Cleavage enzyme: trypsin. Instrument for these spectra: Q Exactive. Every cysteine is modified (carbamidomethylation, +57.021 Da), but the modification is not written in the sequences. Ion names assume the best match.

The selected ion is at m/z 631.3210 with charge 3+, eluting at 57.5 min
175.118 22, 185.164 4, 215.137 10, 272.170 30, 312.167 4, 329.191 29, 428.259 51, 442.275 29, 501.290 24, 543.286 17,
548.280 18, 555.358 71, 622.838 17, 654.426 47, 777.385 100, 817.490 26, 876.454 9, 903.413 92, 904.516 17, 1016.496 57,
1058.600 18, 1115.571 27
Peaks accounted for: 175.12 [y1], 329.19 [y3], 428.26 [y4], 543.29 [y5], 777.39 [y7], 876.45 [y8], 903.41 [b8], 1016.50 [b9], 1115.57 [b10], 312.17 [y3-NH3]
Interpretation: RTNESLSDLVFSDVPGR (confidence 90%)
Mods: none
Chemical formula: C80H130N24O29
Matched intensity: 57%
Neutral mass: 1890.941 Da
Another precursor seems to contribute: GFGPSYVLAVPR [z=2] - 272.17 [y2], 442.28 [y4], 555.36 [y5], 654.43 [y6], 817.49 [y7], 904.52 [y8], 1058.60 [y10]